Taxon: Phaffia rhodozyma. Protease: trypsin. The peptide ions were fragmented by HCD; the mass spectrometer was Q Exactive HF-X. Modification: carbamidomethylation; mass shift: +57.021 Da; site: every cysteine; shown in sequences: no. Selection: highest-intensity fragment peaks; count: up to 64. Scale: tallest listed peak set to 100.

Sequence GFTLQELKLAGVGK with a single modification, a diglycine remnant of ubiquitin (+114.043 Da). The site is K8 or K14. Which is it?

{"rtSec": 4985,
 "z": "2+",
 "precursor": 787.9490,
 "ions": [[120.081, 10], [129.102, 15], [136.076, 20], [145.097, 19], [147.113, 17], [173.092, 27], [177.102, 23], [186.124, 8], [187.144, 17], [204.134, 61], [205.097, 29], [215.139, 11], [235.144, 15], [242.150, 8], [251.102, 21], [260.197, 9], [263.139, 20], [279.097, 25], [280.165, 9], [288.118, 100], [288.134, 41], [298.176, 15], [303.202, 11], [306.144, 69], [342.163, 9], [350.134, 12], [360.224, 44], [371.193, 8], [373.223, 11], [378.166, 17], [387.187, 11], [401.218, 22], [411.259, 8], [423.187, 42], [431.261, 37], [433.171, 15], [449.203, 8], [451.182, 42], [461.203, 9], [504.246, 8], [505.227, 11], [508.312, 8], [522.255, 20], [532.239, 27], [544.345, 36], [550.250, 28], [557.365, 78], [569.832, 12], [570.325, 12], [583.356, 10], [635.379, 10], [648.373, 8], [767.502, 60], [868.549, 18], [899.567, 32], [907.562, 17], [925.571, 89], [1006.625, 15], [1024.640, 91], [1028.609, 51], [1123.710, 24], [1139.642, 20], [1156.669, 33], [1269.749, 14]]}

K8 carries the modification: GFTLQELK(gg)LAGVGK. For y2+ at 204.134, y4+ at 360.224 and y5+ at 431.261, K8 gives a match and placement on K14 gives none.

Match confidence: 99%
Ion assignments: imm. F = 120.081, y1-H2O+ = 129.102, y1+ = 147.113, a2+ = 177.102, y2-H2O+ = 186.124, y2+ = 204.134, b2+ = 205.097, LAG internal = 242.150, b3-H2O+ = 288.134, y3+ = 303.202, b3+ = 306.144, y4+ = 360.224, LQE internal = 371.193, b4-H2O+ = 401.218, y5+ = 431.261, y6+ = 544.345, y10-H2O++ = 569.832, y10-NH3++ = 570.325, y11++ = 635.379, y8+ = 899.567, y9+ = 1028.609, y10-NH3+ = 1139.642, y10+ = 1156.669, y11+ = 1269.749